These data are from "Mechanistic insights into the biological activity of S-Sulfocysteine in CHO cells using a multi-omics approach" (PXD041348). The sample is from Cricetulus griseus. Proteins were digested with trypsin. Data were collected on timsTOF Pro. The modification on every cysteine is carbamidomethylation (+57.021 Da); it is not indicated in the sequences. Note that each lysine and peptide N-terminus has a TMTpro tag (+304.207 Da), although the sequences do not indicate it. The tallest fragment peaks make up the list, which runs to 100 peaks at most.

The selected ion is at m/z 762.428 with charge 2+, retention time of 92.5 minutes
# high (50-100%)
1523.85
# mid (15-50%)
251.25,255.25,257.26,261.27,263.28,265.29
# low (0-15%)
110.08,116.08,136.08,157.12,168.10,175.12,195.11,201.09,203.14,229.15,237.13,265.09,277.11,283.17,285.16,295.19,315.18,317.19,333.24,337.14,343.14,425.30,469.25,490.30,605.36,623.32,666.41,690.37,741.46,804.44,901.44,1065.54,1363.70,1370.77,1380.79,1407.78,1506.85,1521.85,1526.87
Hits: {"NAAEIVQYGVR": 0.90}
PTMs: only the fixed ones; Formula: C61[13C]7H111N17[15N]2O20; Theoretical neutral mass: 1522.8428 Da; Cleavages seen: 3 of 10
Explained peaks: immonium Y at 136.08 | y1 at 175.12 | b2 at 490.30 | b4 at 690.37 | precursor at 1523.85